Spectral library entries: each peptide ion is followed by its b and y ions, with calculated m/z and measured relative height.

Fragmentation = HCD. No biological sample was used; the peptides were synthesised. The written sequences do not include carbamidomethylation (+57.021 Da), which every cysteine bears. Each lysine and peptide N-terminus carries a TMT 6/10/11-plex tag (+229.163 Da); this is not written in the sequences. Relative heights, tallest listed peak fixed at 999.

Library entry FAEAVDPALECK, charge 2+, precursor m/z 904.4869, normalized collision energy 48
376.276	200	y1+
377.239	999	b1+
448.276	609	b2+
536.306	200	y2+
577.318	869	b3+
648.355	330	b4+
665.349	70	y3+
747.424	70	b5+
778.433	40	y4+
849.470	20	y5+
862.451	140	b6+
946.523	50	y6+

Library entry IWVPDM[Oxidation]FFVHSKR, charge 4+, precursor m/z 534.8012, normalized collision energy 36
175.119	100	y1+
310.208	30	y3++
343.254	440	b1+
378.738	90	y4++
428.272	150	y5++
432.908	10	y8+++
501.806	290	y6++
503.601	230	y10+++
529.334	999	b2+
575.340	360	y7++
619.409	30	y3+
628.402	589	b3+
648.858	190	y8++
706.371	250	y9++
754.898	270	y10++
756.468	40	y4+
840.482	100	b5+
855.536	30	y5+
987.517	20	b6+
1002.605	20	y6+

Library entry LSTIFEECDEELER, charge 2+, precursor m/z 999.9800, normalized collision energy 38
175.119	999	y1+
304.162	100	y2+
343.254	959	b1+
417.246	440	y3+
430.286	529	b2+
531.334	789	b3+
546.288	340	y4+
644.418	659	b4+
675.331	999	y5+
790.358	80	y6+
791.486	340	b5+
920.529	310	b6+
950.388	190	y7+
1049.572	190	b7+
1079.431	190	y8+
1208.474	120	y9+
1324.629	150	b9+
1355.542	230	y10+
1453.672	50	b10+
1468.626	80	y11+
1569.674	70	y12+
1582.714	40	b11+
1656.706	170	y13+
1824.841	30	b13+

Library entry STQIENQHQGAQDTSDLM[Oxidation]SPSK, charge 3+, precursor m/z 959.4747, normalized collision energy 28
317.202	71	b1+
376.276	143	y1+
463.308	71	y2+
546.308	143	b3+
560.361	999	y3+
584.301	392	b8++
647.393	767	y4+
648.331	892	b9++
659.393	178	b4+
676.841	321	b10++
712.360	446	b11++
776.389	428	b12++
788.435	321	b5+
794.428	303	y5+
833.903	571	b13++
884.427	143	b14++
902.478	196	b6+
907.512	285	y6+
923.944	107	y15++
927.943	71	b15++
985.456	553	b16++
1022.539	143	y7+
1030.537	518	b7+
1041.998	268	b17++
1109.571	161	y8+
1115.516	143	b18++
1167.596	232	b8+
1210.619	196	y9+
1325.646	89	y10+
1453.704	107	y11+
1581.763	107	y13+

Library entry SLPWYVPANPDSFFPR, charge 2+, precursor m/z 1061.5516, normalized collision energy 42
175.119	90	y1+
272.172	160	y2+
317.202	999	b1+
419.240	30	y3+
430.286	500	b2+
527.339	50	b3+
566.309	10	y4+
653.341	500	y5+
713.418	150	b4+
865.420	60	y7+
876.482	110	b5+
975.550	60	b6+
979.463	20	y8+
1147.553	160	y10+
1246.621	30	y11+
1409.685	20	y12+
1595.764	20	y13+
1692.817	20	y14+